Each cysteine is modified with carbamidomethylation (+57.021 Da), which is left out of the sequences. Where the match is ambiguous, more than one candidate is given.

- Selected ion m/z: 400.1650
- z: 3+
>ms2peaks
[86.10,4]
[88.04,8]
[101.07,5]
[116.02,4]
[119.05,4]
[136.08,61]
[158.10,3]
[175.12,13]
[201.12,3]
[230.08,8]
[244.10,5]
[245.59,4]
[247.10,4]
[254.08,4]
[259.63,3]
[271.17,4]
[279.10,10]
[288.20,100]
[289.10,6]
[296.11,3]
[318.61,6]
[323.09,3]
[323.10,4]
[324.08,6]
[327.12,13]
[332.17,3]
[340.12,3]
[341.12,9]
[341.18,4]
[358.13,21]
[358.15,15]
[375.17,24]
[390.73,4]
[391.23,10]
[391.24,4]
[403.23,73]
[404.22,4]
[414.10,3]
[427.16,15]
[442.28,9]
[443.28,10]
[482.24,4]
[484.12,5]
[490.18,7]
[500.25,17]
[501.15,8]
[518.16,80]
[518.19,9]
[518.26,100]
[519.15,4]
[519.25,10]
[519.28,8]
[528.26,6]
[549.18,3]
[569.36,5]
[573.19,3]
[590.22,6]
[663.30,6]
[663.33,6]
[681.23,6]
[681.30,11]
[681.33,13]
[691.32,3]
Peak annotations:
175.12	y(1)
288.20	y(2)
403.23	y(3)
518.26	y(4)
259.63	y(4)^2+
681.33	y(5)
230.08	b(2)
358.13	b(3)
518.16	b(4)
681.23	b(5)
158.10	y(1)-NH3
500.25	y(4)-H2O
663.30	y(5)-H2O
340.12	b(3)-H2O
341.12	b(3)-NH3
501.15	b(4)-NH3
101.07	Q immonium
136.08	Y immonium
Putative IDs:
#1 NDQCYDDIR (prob. 0.99)
Mods: only the fixed ones
Elemental formula: C47H71N15O20S
Calculated monoisotopic mass: 1197.4721 Da
Share of listed intensity explained: 65%
Bond coverage: 7 of 8
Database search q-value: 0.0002
Source protein: Coronin-1C (CORO1C, Q9ULV4)
Location: 20-28
Organism: Homo sapiens
Order not shown by the fragments: N1-D2

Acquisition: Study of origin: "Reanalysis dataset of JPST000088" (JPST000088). The origin of the sample is Homo sapiens. Enzyme used for proteolysis: trypsin. Instrument = TripleTOF 5600.